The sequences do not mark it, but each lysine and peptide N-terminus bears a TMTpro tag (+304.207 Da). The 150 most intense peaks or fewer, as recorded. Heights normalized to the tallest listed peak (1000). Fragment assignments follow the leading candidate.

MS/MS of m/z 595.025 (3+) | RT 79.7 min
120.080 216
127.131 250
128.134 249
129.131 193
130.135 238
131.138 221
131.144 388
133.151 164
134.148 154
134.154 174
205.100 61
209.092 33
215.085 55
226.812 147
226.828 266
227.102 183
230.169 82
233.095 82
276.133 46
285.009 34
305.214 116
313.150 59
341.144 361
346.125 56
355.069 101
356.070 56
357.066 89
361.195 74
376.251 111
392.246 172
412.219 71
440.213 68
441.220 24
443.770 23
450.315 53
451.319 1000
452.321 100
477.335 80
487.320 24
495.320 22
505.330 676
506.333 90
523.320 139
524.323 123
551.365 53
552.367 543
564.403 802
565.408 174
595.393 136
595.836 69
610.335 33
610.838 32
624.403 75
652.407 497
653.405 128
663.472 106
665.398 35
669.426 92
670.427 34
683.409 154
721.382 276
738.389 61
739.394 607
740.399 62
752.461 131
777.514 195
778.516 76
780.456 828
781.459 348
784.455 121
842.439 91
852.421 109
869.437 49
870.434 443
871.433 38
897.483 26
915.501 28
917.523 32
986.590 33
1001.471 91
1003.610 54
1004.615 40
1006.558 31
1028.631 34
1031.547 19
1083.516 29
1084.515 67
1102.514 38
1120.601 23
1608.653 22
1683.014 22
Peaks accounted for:
m/z 451.319: y1
m/z 564.403: y2
m/z 663.472: y3
m/z 777.514: y4
m/z 1003.610: y6
m/z 392.246: b1
m/z 505.330: b2
m/z 780.456: b4
m/z 1006.558: b6
m/z 1120.601: b7
m/z 986.590: y6-NH3
m/z 487.320: b2-H2O
m/z 477.335: a2
m/z 624.403: a3
m/z 752.461: a4
m/z 209.092: internal PE-H2O
m/z 227.102: internal PE
m/z 276.133: internal FQ
m/z 341.144: internal PEN
m/z 440.213: internal PENV
m/z 120.080: F immonium
m/z 305.214: cleaved tag
m/z 127.131: reporter
m/z 128.134: reporter
m/z 129.131: reporter
m/z 130.135: reporter
m/z 131.138: reporter
m/z 131.144: reporter
m/z 133.151: reporter
m/z 134.148: reporter
m/z 134.154: reporter
m/z 441.220: internal PENV 13C
m/z 452.321: y1 13C
m/z 506.333: b2 13C
m/z 565.408: y2 13C
m/z 778.516: y4 13C
m/z 781.459: b4 13C
m/z 1004.615: y6 13C
Leading candidate: SLFQPENVLK (near certain)
Mods: only the fixed ones
Explained intensity: 58%
Bond coverage: 7 of 9
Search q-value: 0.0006
Organism: Bdellovibrio bacteriovorus
Observed mass: 1782.053 Da
Order not shown by the fragments: F3-Q4, P5-E6
Apparently also in the isolation window: AFESMMTMTK (3+), giving b2 523.320, y2 552.367, y3 683.409, b4 739.394, y4 784.455, b5 870.434, y5 915.501, b6 1001.471, b7 1102.514

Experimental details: The sample is from Bdellovibrio bacteriovorus HD100. Conditions of this sample: strain: HD100 and K-12 MG1655; material: cell pellet; genotype: wild type; medium: Ca/HEPES buffer. Digested with trypsin. Mass spectrometer: Orbitrap Fusion Lumos.